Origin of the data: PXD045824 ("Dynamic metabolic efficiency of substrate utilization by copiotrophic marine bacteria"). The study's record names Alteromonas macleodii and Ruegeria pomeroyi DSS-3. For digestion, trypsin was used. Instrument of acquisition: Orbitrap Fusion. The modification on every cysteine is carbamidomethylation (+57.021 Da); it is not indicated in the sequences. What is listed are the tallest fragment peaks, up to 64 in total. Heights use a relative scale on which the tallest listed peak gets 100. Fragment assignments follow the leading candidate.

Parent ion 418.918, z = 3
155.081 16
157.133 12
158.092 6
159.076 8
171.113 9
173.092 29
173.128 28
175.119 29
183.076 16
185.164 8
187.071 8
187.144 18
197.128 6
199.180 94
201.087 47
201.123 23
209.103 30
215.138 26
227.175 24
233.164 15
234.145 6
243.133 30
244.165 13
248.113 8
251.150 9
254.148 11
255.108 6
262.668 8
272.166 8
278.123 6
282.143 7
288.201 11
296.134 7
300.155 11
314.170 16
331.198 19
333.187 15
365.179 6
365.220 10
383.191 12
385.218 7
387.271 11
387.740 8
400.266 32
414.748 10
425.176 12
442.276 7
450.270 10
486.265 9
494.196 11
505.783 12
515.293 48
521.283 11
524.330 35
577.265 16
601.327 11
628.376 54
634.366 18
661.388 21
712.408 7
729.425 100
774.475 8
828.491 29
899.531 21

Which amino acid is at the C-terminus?
That is lysine (K).

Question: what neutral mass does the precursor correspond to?
It comes to 1253.732 Da, via (m/z − 1.00728) × 3.

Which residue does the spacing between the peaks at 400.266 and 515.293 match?
Between the peaks lies a gap of 115.027, matching aspartate (D), for which the residue mass is 115.027.

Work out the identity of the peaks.
729.425 [y6] | 199.180 [a2] | 628.376 [y5] | 515.293 [y4] | 400.266 [y3] | 828.491 [y7] | 227.175 [b2] | 899.531 [y8] | 314.170 [internal-IEA] | 244.165 [y2] | 505.783 [y9-H2O²⁺] | 300.155 [internal-EAV] | 450.270 [y8²⁺] | 365.220 [y6²⁺] | 414.748 [y7²⁺] | 486.265 [internal-TLDR] | 282.143 [internal-EAV-H2O] | 385.218 [internal-LDR]

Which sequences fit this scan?
LIEAVTLDRPK
Posterior probability: 99%
Other contenders: none
Another precursor seems to contribute: HASESSDALLHHVIR (4+, m/z 418.72): 175.119 [y1] | 209.103 [b2] | 288.201 [y2] | 296.134 [b3] | 387.271 [y3] | 425.176 [b4] | 524.330 [y4] | 661.388 [y5] | 774.475 [y6]